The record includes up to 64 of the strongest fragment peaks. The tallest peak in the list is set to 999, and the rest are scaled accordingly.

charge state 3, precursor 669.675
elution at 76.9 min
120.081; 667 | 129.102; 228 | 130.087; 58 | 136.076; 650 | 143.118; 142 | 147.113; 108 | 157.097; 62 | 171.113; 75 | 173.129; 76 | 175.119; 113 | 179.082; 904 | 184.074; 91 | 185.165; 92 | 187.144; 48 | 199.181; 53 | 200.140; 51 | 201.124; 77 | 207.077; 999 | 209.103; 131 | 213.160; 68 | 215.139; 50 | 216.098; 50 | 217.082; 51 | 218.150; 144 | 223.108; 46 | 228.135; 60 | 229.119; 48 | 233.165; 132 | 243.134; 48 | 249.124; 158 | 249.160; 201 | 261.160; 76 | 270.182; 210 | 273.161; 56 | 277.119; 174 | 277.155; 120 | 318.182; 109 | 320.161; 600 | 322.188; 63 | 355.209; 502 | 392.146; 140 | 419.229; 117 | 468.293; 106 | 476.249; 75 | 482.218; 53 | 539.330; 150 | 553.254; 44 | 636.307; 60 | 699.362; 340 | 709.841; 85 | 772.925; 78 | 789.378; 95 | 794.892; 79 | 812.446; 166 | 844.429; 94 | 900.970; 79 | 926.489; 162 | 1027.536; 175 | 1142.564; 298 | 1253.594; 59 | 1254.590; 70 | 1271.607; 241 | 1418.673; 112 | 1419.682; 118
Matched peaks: F immonium (120.08); y1-H2O (129.10); y1-NH3 (130.09); Y immonium (136.08); internal GL-CO (143.12); y1 (147.11); internal VG (157.10); internal GL (171.11); a1 (179.08); internal LV-CO (185.17); y2-H2O (200.14); y2-NH3 (201.12); b1 (207.08); internal HA (209.10); internal LV (213.16); internal TN (216.10); internal DT (217.08); y2 (218.15); internal NL (228.14); internal LF-CO (233.17); internal FE-CO (249.12); internal LF (261.16); internal LVG (270.18); internal FE (277.12); internal GLF (318.18); b2 (320.16); internal AIH (322.19); y3 (355.21); internal FED (392.15); b3 (419.23); y4 (468.29); b4 (476.25); internal C[+57.0215]AIH (482.22); y5 (539.33); y11 2+ (636.31); y6 (699.36); y12 2+ (709.84); y14 2+ (794.89); y7 (812.45); y15 2+ (844.43); y16 2+ (900.97); y8 (926.49); y9 (1027.54); y10 (1142.56); y11-H2O (1253.59); y11-NH3 (1254.59); y11 (1271.61); y12 (1418.67); y12 13C (1419.68)
Assignment: [+43.0058]-YLVGLFEDTNLC[+57.0215]AIHAK - secure
Modified residues: carbamylation on the N-terminus and carbamidomethylation on C12
Backbone bonds with an ion: 16 of 16
Neutral mass: 2006.003 Da

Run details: Taxonomy: Homo sapiens. Sample details: clinical group: histologically normal; time: adult; material: natural killer cells; extract: basic reversed-phase peptide fractionation; method: basic reversed-phase fractionation, LTQ Orbitrap Elite; fraction: 14. The experiment used HCD for fragmentation.